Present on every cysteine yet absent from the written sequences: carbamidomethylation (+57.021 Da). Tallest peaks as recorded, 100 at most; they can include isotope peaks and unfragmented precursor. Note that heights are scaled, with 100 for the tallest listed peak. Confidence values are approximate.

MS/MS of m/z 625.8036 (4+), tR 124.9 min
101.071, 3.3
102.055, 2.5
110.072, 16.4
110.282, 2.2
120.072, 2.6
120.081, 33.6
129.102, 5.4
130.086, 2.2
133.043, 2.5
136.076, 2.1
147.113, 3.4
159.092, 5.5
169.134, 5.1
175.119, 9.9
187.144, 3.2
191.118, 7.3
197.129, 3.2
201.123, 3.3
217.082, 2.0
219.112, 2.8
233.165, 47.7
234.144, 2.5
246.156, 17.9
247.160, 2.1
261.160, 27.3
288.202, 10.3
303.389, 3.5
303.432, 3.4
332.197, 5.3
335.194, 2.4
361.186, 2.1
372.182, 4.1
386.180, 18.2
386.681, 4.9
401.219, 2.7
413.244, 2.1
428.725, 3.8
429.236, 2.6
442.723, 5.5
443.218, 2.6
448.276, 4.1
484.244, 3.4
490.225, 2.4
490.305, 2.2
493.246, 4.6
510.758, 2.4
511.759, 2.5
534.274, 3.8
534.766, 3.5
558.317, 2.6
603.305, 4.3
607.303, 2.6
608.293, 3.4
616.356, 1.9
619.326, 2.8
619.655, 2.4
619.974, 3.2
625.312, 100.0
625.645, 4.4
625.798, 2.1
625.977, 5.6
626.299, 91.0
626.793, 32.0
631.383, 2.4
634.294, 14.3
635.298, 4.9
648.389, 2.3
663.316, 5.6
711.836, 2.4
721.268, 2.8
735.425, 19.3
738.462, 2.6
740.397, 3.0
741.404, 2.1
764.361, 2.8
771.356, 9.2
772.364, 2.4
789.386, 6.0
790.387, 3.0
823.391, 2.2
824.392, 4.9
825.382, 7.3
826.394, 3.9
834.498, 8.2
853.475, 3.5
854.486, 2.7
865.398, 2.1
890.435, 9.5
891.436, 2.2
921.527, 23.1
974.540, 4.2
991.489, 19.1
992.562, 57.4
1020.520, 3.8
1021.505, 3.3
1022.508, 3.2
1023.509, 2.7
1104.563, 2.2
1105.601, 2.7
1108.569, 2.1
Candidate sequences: {"AFWDVHRPVPGCVNTTEMDIR": 0.99}
Chemical formula: C109H166N32O32S2
Share of listed intensity explained: 17%
Bonds covered: 11 of 20
Protein match: Regulator of G-protein signaling 6 (RGS6, P49758)
Residues: 198-218
Precursor neutral mass: 2499.185 Da
Order not shown by the fragments: A1-F2, W3-V9, G11-C12, M18-D19
Annotated peaks: 175.12 (y1) | 288.20 (y2) | 534.27 (y4) | 663.32 (y5) | 764.36 (y6) | 865.40 (y7) | 490.23 (y8 2+) | 219.11 (b2) | 1108.57 (b9) | 603.31 (b10 2+) | 711.84 (b12 2+) | 991.49 (b8-H2O) | 191.12 (a2) | 625.80 (precursor 4+) | 102.06 (immonium E) | 110.07 (immonium H) | 120.08 (immonium F) | 133.04 (immonium C(cam)) | 159.09 (immonium W)

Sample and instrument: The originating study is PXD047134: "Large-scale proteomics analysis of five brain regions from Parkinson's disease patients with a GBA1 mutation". Species sampled: Homo sapiens. The sample: material: brain tissue; clinical group: idiopathic Parkinson's disease. Proteolysis was carried out with trypsin. Acquisition: HCD on Q Exactive HF.